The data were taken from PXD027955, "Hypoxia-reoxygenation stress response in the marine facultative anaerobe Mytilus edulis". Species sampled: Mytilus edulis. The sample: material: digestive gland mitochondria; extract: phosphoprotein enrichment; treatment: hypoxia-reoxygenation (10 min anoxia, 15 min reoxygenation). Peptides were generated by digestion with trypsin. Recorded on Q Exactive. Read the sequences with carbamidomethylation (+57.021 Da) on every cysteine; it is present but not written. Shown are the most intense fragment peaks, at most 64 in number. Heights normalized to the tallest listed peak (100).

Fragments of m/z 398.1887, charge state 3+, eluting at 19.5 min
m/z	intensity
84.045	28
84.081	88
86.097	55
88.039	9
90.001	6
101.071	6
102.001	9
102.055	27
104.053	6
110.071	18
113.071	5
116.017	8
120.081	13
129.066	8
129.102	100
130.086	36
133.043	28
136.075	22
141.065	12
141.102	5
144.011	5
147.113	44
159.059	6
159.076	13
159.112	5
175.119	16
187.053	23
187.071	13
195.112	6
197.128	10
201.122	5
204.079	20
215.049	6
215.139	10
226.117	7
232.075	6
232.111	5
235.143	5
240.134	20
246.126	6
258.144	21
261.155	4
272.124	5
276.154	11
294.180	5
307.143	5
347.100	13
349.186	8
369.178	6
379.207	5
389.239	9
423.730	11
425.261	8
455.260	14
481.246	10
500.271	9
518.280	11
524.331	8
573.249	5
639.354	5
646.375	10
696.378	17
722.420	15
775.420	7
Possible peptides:
1. CADAEKEIEK: 99%
Modifications: only the fixed ones
Precursor error: +0.1 ppm
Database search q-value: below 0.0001
Protein match: Thioredoxin domain-containing protein (MEDL_36441, A0A8S3SY22)
Position in protein: 58-67
Species: Mytilus edulis
Order not shown by the fragments: C1-A2
What each peak is: {"y1 +K": 147.113, "y2 +E": 276.154, "y3 +I": 389.239, "y4 +E": 518.280, "y5 +K": 646.375, "y6 +E": 775.420, "y7++ +A": 423.730, "y8++ +D": 481.246, "b2 +CA": 232.075, "b3 +D": 347.100, "y1-H2O": 129.102, "y1-NH3": 130.086, "y2-H2O": 258.144, "y4-H2O": 500.271, "y6-H2O++": 379.207, "a1": 133.043, "a2": 204.079, "Imm-E-H2O": 84.045, "Imm-K-NH3": 84.081, "Imm-L/I": 86.097, "Imm-D": 88.039, "Imm-E": 102.055}